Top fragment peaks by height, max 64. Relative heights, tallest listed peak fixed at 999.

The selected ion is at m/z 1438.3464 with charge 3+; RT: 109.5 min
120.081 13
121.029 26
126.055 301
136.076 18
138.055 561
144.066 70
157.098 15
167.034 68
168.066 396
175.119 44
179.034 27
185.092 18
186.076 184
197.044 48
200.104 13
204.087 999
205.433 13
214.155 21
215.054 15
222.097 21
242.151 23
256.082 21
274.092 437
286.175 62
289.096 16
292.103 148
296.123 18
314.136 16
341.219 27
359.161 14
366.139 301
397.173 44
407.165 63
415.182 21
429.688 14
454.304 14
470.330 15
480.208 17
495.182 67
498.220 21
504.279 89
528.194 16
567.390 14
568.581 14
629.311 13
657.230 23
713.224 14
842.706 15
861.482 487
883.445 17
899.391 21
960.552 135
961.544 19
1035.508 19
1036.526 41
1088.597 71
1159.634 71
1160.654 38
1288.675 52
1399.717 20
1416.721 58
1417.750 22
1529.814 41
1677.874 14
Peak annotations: 175.119: y1 +R | 504.279: y4 +SLE | 861.482: y7 +PFL | 960.552: y8 +V | 1088.597: y9 +Q | 1159.634: y10 +A | 1288.675: y11 +E | 1416.721: y12 +Q | 1529.814: y13 +L | 185.092: b2 +PS | 314.136: b3 +E | 415.182: b4 +T | 629.311: b6 +TL | 1399.717: y12-NH3 | 296.123: b3-H2O | 397.173: b4-H2O | 498.220: b5-H2O | 899.391: b8-H2O | 157.098: a2 | 120.081: F immonium | 136.076: Y immonium
Match: PSETTLC(+57.02)QVAGWGHQFEGAEEYASFLQEAQVPFLSLER isolated at M+1
How sure: 75%
Other possibilities: PSETTLC(+57.02)QVAGWGHQFEGAEEYASFLQ(+0.98)EAQVPFLSLER [10%]; anything else [15%]
Taxon: Homo sapiens

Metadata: The sample was taken from Homo sapiens. Recorded for this sample: material: cerebrospinal fluid; method: label-free nanoLC-MS/MS, Q Exactive DDA Top12. Ion dissociation was performed by HCD.